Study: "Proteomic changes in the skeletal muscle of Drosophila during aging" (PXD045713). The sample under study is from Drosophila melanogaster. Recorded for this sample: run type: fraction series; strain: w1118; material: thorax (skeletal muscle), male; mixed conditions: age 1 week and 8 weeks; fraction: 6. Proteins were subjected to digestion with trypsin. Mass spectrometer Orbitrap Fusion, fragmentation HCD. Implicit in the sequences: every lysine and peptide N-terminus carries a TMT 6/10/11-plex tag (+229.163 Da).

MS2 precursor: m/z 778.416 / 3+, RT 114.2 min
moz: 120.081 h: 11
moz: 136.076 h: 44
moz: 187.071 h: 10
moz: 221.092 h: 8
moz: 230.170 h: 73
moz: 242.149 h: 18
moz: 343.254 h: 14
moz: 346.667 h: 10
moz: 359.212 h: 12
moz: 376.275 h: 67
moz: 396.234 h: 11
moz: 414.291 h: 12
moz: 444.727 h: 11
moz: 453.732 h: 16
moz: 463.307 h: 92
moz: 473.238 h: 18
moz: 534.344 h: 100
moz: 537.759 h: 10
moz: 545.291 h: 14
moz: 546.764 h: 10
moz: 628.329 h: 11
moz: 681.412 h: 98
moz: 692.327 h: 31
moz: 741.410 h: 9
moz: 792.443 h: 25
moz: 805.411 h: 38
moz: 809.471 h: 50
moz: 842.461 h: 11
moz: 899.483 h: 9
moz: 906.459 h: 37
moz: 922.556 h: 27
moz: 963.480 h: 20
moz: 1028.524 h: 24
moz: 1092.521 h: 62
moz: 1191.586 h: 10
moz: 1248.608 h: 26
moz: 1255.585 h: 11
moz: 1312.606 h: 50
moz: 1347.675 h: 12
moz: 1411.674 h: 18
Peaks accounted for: 534.34 is y3 | 681.41 is y4 | 463.31 is y2 | 230.17 is tag ion | 376.28 is y1 | 1092.52 is b7 | 809.47 is y5 | 1312.61 is b9 | 136.08 is imm. Y | 805.41 is b4 | 906.46 is b5 | 692.33 is b3 | 922.56 is y6 | 1248.61 is b9-CH4SO | 792.44 is y5-NH3 | 1028.52 is b7-CH4SO | 963.48 is b6 | 1411.67 is b10 | 242.15 is internal-IQ | 545.29 is b2 | 1347.68 is b10-CH4SO | 359.21 is b1 | 120.08 is imm. F | 1255.59 is b8 | 628.33 is b3-CH4SO | 842.46 is b5-CH4SO | 396.23 is y5-H2O++ | 1191.59 is b8-CH4SO | 187.07 is internal-GE | 899.48 is b6-CH4SO | 741.41 is b4-CH4SO | 221.09 is internal-YG
Proposed sequence: EWM(+15.99)LTGEYGVIQFASK
Probability correct: 99%
Next best: none in contention
Mods: oxidation on M3
Molecular formula: C102[13C]8H167N21[15N]2O30S
Monoisotopic mass: 2332.2179 Da
Cleavages seen: 15 of 15
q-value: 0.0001